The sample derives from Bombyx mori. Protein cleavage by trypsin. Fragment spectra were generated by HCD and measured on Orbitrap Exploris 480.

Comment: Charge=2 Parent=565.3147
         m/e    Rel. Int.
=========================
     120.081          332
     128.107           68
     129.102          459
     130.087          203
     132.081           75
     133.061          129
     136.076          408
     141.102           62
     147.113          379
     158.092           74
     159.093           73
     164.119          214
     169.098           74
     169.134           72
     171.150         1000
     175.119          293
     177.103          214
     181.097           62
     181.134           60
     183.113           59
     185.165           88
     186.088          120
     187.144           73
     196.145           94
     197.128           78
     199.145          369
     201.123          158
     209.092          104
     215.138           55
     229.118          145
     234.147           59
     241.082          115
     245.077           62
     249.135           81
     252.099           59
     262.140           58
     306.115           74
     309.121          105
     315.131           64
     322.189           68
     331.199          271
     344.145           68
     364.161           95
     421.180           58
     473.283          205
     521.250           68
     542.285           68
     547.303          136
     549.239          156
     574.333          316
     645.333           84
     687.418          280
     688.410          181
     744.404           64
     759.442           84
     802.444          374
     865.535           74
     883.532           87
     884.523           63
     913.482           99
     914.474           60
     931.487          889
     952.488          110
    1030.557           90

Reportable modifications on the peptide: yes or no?
No, nothing to report.

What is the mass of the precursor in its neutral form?
With 1.00728 as the proton mass, (m/z − 1.00728) × 2 = 1128.615 Da.

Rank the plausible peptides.
VVEDLTGQLR - 99%

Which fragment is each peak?
y1-NH3+ = 158.09; a2+ = 171.15; y1+ = 175.12; b2-H2O+ = 181.13; b2+ = 199.15; int(VED) = 344.15; y4+ = 473.28; y5+ = 574.33; y6+ = 687.42; y7+ = 802.44; y8-H2O+ = 913.48; y8+ = 931.49; y9+ = 1030.56

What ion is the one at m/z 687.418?
The ion y6+ gives the peak at m/z 687.418; it corresponds to the last 6 residues (LTGQLR), charge 1+.

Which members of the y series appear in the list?
y1, y4, y5, y6, y7, y8 and y9.

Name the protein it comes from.
phosphatidylinositol-3,5-bisphosphate 3-phosphatase (A0A8R2R575), residues 918 to 927; it is shared, with other genes numbering 5.

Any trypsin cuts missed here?
The peptide contains none.